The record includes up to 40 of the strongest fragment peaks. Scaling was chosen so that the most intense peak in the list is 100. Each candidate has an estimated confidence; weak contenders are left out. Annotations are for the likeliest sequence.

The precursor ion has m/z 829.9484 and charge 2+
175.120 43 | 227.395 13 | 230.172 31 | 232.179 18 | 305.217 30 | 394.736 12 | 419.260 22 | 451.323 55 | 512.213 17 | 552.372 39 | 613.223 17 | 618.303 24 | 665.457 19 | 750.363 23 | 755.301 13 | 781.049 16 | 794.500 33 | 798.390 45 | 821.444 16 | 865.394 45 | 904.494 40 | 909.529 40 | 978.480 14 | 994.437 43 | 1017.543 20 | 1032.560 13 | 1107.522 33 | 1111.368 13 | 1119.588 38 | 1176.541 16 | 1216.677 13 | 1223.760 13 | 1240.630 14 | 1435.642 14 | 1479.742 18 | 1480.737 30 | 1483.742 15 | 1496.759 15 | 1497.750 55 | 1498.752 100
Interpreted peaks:
451.323	y1 +K(tmtpro)
552.372	y2 +T
665.457	y3 +L
794.500	y4 +E
909.529	y5 +D
1240.630	y8 +SED
419.260	b1 +(tmtpro)-N
750.363	b4 +SED
865.394	b5 +D
994.437	b6 +E
1107.522	b7 +L
305.217	intact tag
Candidates, best first:
  (tmtpro)-NSEDDELTK(tmtpro)	99%
Molecular formula: C57[13C]14H117N13[15N]4O27
Calculated mass: 1657.8656 Da
Mass error: +10.0 ppm
Protein match: Remodeling and spacing factor 1 (Rsf1, E9PWW9)
Observed mass: 1657.882 Da

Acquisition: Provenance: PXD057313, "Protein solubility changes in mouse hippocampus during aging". Derived from Mus musculus. Conditions of this sample: run type: fraction series; material: hippocampus; fraction: 14. enzyme=trypsin. Instrument: Orbitrap Exploris 480; fragmentation: HCD.